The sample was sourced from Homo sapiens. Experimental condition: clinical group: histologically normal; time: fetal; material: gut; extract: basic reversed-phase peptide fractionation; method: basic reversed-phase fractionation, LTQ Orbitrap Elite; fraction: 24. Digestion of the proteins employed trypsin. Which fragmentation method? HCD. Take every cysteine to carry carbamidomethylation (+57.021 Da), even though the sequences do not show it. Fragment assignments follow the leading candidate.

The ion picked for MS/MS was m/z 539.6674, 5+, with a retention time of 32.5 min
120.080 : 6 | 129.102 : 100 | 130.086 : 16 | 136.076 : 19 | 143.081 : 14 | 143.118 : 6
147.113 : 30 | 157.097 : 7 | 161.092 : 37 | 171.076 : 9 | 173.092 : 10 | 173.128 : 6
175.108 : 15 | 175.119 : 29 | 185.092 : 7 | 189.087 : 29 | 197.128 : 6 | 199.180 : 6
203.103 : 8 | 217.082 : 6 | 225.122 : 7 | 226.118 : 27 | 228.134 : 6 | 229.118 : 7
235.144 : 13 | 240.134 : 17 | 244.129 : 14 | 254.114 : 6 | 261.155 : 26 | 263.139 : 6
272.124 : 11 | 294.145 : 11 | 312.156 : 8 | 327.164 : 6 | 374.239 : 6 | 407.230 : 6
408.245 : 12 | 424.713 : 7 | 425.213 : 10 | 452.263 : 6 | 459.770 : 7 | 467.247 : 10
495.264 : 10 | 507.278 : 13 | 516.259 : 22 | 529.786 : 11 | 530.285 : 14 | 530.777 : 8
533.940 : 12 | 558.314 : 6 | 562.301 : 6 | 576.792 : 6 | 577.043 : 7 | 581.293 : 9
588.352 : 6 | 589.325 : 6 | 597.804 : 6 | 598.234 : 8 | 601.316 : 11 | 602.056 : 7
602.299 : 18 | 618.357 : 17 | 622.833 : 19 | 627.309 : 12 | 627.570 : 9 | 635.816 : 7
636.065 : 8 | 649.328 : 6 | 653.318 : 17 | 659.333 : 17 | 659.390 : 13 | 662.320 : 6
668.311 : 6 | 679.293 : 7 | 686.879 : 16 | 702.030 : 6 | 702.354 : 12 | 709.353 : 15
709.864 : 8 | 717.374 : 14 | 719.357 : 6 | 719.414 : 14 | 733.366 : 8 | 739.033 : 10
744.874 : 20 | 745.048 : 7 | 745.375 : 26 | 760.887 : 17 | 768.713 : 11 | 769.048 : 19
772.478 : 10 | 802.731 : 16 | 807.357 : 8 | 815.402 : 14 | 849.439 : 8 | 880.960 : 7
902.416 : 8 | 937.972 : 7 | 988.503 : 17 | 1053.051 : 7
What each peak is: y1 = 147.113, y2 = 261.155, y3 = 374.239, y10^2+ = 558.314, y11^2+ = 622.833, y12^2+ = 686.879, y16^2+ = 937.972, y17^3+ = 659.333, y18^3+ = 702.030, y19^3+ = 745.048, y20^3+ = 768.713, b2 = 189.087, b7 = 719.357, y1-H2O = 129.102, y1-NH3 = 130.086, y2-NH3 = 244.129, b2-H2O = 171.076, b3-H2O = 272.124, a2 = 161.092, y20^3+ M+1 = 769.048
Best candidate: TSTTAEKTDEEEKEDRAAQSLLNK
Certainty: 99%
Calculated monoisotopic mass: 2693.2992 Da
Precursor error: +0.5 ppm
Explained intensity: 32%
Backbone bonds with an ion: 12 of 23
From protein: ATP-dependent RNA helicase DDX19A (DDX19A, Q9NUU7)
Neutral mass: 2693.301 Da
Residues the ladder does not order: T1-S2, D9-E12, D15-L21